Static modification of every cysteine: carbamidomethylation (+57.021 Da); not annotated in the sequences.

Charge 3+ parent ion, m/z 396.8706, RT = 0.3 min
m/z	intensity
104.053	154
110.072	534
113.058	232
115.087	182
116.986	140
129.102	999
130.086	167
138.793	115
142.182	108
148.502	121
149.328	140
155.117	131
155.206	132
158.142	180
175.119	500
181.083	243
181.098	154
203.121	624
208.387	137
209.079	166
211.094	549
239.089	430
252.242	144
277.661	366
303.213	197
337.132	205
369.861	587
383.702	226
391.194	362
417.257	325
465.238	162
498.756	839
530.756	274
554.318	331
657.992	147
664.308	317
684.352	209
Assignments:
ion	m/z
imm M	104.053
imm H	110.072
y1	175.119
y4²⁺	277.661
y2	303.213
prec-NH3³⁺	391.194
y3	417.257
y7²⁺	465.238
y8-CH4SO²⁺	498.756
y8²⁺	530.756
y4	554.318
Interpretation: KMVM(ox)EHNKR (0.95)
Modified residues: oxidation on M4
Molecular formula: C48H85N17O14S2
Explained intensity: 37%
Bonds covered: 6 of 8
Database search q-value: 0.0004
Protein: Cystein proteinase inhibitor protein salarin (salarin, Q70SU8)
Neutral mass: 1187.590 Da

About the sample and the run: Sample origin: Salmo salar. Sample conditions: material: blood serum. Proteins were cut into peptides with trypsin. Fragmentation: HCD; instrument: Q Exactive.